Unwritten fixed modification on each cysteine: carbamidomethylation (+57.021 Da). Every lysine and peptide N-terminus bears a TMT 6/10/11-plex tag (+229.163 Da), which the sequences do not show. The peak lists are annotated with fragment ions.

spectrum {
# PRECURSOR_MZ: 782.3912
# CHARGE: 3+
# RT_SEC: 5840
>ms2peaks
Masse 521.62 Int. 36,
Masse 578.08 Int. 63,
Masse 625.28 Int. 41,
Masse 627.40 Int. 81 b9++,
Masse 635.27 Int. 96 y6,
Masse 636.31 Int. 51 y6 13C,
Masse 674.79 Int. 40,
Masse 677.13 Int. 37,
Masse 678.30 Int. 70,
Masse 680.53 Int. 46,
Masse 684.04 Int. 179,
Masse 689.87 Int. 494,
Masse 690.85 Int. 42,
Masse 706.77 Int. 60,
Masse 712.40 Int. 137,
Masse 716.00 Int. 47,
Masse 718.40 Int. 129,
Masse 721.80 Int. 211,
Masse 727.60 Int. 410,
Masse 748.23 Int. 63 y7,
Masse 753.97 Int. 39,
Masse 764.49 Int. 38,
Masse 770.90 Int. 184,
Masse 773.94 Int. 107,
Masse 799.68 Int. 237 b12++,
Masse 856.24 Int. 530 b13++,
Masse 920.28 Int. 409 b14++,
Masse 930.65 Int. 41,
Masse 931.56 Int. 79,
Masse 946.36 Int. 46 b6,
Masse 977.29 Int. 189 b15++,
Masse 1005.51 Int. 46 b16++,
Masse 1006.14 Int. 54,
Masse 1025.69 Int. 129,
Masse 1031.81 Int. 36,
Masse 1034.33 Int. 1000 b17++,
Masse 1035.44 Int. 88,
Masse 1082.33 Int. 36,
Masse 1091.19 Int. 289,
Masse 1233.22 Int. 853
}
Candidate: DLEEETGLHTGWIQNGGLF [0.99]
Mods: only the fixed ones
Bonds covered: 8 of 18
Observed mass: 2344.152 Da
Termini: one end was not made by the enzyme

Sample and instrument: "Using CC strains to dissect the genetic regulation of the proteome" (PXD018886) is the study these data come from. This sample is of Mus musculus origin. Recorded for this sample: material: liver; strain: Collaborative Cross inbred strains (mixed); mixed: 10 Collaborative Cross mice of both sexes plus pooled reference channel. Proteolytic enzyme: trypsin. MS/MS on Orbitrap Fusion Lumos, fragmentation by CID. MS2 resolution: low (0.5 m/z tolerance).